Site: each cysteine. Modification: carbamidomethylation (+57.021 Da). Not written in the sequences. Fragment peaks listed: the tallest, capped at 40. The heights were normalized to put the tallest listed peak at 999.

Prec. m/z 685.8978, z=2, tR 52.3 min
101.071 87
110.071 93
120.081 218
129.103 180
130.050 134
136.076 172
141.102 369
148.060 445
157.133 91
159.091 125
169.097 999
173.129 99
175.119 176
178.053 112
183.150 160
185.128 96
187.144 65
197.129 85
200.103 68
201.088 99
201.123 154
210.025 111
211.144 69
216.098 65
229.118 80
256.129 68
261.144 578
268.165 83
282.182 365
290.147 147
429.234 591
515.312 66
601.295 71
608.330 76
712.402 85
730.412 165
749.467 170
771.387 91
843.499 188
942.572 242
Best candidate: KISSVQSIVPALE (0.99)
Modifications: none; Molecular formula: C61H107N15O20; Bond coverage: 6 of 12; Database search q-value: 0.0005; Source protein: 60 kDa heat shock protein, mitochondrial (Hspd1, P63038); Species: Mus musculus; Termini: one end was not made by the enzyme; Order taken from the database: K1-V5, Q6-S7, P10-A11
Matched peaks: 148.06 -> y1, 261.14 -> y2, 429.23 -> y4, 515.31 -> b5, 730.41 -> b7, 843.50 -> b8, 942.57 -> b9, 130.05 -> y1-H2O, 712.40 -> b7-H2O, 268.17 -> VPA internal, 282.18 -> PAL internal, 101.07 -> imm. Q

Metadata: The sample was prepared from Mus musculus. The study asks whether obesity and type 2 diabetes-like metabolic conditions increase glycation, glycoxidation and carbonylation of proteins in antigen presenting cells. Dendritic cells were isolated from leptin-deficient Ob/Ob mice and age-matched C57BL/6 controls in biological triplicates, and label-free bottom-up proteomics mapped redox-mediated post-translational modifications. The proteins underwent trypsin digestion. The instrument was Q Exactive HF.